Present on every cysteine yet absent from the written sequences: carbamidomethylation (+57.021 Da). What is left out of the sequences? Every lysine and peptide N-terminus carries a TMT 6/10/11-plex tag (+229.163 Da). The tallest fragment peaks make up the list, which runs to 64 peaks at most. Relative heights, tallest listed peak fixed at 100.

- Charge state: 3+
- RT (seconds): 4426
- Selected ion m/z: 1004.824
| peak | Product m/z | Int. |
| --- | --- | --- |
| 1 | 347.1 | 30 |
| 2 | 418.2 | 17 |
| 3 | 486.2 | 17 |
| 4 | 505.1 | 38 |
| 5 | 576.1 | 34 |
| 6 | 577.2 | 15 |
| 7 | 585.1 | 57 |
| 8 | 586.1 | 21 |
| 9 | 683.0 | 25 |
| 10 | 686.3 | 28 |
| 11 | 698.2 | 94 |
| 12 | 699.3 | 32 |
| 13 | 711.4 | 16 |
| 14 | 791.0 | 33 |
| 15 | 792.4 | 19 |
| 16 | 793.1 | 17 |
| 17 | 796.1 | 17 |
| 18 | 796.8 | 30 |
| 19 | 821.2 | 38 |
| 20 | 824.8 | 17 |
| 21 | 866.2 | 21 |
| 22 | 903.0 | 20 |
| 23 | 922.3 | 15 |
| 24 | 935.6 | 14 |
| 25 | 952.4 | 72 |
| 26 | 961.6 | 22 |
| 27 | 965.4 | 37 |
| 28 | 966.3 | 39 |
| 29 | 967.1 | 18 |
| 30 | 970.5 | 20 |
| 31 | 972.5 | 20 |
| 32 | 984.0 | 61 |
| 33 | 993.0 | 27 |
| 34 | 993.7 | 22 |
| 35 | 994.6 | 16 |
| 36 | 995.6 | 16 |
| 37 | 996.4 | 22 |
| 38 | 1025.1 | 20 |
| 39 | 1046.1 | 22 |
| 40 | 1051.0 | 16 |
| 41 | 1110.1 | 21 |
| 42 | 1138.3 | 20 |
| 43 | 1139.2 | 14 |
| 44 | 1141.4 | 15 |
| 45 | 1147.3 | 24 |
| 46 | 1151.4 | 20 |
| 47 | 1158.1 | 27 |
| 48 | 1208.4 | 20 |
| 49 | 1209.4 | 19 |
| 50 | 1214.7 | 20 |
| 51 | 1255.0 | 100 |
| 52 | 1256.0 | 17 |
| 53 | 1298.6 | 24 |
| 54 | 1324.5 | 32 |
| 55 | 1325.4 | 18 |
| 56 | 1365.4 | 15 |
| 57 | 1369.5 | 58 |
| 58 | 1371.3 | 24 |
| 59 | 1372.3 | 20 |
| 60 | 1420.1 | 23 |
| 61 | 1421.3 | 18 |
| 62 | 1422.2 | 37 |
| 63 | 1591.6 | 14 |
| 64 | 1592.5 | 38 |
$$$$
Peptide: NAAVLPAVGEGYGYGPESEMSQASAATR (confidence 99%)
PTMs: only the fixed ones
Bond coverage: 17 of 27
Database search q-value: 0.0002
Measured neutral mass: 3011.450 Da
Identified fragments: 347.1 y3 | 418.2 y4 | 486.2 b3 | 505.1 y5 | 576.1 y6 | 577.2 y6 13C | 585.1 b4 | 586.1 b4 13C | 698.2 b5 | 699.3 b5 13C | 711.4 y14++ | 793.1 y15++ | 796.8 b14++ | 821.2 y16++ | 824.8 b15++ | 903.0 y17++ | 922.3 y9 | 965.4 b8 | 972.5 b18-H2O++ | 1046.1 b19++ | 1138.3 y11 | 1139.2 y11 13C | 1151.4 b10 | 1158.1 y23++ | 1208.4 b11 | 1209.4 b11 13C | 1214.7 y24++ | 1255.0 b23++ | 1324.5 b25-H2O++ | 1369.5 b26++ | 1591.6 b14

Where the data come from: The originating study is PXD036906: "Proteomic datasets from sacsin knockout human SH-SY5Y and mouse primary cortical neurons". The sample was prepared from Mus musculus. Protease: trypsin. Dissociation method: CID. Fragments were measured at unit resolution, so match them within 0.5 m/z.